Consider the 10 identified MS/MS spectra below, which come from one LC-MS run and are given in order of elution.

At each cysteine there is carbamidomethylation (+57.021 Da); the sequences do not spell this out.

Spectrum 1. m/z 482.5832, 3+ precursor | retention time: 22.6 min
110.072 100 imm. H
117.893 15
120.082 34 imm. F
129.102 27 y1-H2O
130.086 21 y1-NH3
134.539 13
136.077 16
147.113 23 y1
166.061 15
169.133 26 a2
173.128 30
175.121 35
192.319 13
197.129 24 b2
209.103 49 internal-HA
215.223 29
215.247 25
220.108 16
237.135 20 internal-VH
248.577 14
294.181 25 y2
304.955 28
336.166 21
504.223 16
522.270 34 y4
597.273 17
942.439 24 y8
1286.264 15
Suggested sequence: VPVHAPGEHPMFK
Assignment confidence: strong, 90%
Next best: -
Chemical formula: C67H100N18O16S
Residues the ladder does not order: V1-P2, V3-A5, P6-H9, P10-M11

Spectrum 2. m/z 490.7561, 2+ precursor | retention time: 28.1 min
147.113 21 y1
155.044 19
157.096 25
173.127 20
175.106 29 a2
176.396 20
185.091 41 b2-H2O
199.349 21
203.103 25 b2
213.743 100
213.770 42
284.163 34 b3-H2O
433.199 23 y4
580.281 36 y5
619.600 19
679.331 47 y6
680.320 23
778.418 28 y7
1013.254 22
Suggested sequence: TTVVFNDGK
Assignment confidence: very strong, 99%
Next best: -
Chemical formula: C43H69N11O15
Residues the ladder does not order: N6-G8

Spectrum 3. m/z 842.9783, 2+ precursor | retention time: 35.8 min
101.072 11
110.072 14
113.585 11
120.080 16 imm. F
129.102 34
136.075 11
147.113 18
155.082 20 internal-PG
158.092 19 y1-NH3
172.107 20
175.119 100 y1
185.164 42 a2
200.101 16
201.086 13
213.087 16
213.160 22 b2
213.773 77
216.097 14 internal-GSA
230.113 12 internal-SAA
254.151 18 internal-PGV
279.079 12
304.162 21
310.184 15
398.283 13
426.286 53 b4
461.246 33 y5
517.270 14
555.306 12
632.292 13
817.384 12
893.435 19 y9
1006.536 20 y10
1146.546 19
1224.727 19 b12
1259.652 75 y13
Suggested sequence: VIGRPGVIFVGEGSAAR
Assignment confidence: strong, 90%
Next best: -
Chemical formula: C75H125N23O21
Residues the ladder does not order: V1-I2, G3-R4, P5-V7, F9-E12, G13-A16

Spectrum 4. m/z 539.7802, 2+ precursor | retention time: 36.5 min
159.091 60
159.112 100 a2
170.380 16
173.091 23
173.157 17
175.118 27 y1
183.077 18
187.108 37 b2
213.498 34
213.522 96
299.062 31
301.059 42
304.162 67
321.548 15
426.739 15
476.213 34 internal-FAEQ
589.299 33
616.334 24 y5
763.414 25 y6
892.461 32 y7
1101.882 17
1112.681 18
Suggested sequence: SVEFAEQIR
Assignment confidence: very strong, 99%
Next best: -
Chemical formula: C47H75N13O16
Residues the ladder does not order: S1-V2, A5-I8

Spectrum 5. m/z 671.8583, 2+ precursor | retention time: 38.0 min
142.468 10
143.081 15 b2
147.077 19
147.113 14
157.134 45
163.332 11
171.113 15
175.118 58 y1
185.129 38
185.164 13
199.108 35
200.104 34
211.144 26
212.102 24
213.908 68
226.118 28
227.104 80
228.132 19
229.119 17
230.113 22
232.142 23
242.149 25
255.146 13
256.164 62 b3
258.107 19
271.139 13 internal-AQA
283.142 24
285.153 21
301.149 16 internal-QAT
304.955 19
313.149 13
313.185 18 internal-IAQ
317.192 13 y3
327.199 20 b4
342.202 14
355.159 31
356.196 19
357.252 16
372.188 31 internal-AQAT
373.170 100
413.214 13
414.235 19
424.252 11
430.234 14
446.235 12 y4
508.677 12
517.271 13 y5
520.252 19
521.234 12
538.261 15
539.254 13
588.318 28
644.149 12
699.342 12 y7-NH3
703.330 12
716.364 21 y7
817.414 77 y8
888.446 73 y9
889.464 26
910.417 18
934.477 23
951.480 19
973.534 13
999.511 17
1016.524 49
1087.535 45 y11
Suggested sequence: AAIAQATQAAEAAR
Assignment confidence: very strong, 99%
Next best: -
Chemical formula: C55H95N19O20
Residues the ladder does not order: Q8-A9

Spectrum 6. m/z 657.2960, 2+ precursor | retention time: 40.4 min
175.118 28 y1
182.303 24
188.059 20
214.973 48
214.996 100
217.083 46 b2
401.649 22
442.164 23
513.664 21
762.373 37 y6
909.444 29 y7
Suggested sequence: TDTSFIESEER
Assignment confidence: strong, 90%
Next best: -
Chemical formula: C54H84N14O24
Residues the ladder does not order: T1-D2, T3-S4, I6-E10

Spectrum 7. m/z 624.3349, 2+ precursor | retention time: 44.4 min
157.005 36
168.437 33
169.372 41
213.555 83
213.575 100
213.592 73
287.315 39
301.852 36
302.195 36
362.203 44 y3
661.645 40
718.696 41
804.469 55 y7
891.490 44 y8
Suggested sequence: LDQSPFVVQSK
Assignment confidence: strong, 90%
Next best: -
Chemical formula: C56H90N14O18
Residues the ladder does not order: L1-Q3, P5-V8, Q9-K11

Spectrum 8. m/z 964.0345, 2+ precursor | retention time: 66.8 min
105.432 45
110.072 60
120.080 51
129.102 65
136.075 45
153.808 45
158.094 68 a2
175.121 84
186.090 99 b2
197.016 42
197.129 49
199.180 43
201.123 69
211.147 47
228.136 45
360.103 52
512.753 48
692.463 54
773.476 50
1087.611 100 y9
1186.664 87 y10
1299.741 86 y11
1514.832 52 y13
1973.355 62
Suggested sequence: NALNSQLVEELTQAIRK
Assignment confidence: strong, 90%
Next best: -
Chemical formula: C82H143N25O28
Residues the ladder does not order: N1-A2, L3-N4, S5-Q6, E9-K17

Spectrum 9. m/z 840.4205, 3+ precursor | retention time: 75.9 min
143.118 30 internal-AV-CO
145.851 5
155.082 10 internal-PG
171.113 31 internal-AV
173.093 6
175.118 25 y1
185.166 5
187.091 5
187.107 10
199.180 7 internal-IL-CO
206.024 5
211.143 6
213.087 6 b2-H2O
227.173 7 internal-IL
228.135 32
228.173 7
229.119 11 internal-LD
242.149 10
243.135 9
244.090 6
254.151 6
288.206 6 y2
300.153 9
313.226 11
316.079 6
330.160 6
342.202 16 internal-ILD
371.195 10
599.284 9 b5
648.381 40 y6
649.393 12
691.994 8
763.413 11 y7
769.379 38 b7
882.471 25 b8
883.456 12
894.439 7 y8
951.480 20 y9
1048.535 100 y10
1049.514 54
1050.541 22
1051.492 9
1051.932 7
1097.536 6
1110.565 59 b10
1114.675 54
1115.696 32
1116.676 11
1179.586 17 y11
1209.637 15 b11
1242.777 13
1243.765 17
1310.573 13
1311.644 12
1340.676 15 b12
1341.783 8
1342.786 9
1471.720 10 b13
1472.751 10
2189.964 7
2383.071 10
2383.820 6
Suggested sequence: ETRPDAVILDVMMPGMDGFGVLR
Assignment confidence: very strong, 99%
Next best: -
Chemical formula: C109H179N29O33S3
Residues the ladder does not order: E1-D5, A6-V7, L9-D10, G18-V21

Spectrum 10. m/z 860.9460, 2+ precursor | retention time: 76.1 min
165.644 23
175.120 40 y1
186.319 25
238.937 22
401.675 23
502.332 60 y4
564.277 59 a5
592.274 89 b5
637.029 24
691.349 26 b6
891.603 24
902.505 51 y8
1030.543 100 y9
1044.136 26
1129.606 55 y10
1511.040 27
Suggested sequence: (-17.03)-QLTEHVQGDIDLITR
Assignment confidence: strong, 90%
Next best: -
Chemical formula: C74H121N21O26
Residues the ladder does not order: Q1-H5, G8-D11, L12-T14

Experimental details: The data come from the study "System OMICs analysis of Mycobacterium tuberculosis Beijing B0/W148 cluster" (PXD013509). Sampled organism(s): Mycobacterium tuberculosis. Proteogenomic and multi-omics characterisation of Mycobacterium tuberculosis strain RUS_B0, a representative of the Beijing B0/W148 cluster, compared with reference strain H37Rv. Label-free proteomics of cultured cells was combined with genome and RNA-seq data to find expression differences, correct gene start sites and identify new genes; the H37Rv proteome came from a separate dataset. The sample: material: cells; medium: Middlebrook 7H9 with OADC; extract: whole-cell lysate, in-gel trypsin digest. Digestion enzyme: trypsin. For these measurements the instrument was Q Exactive.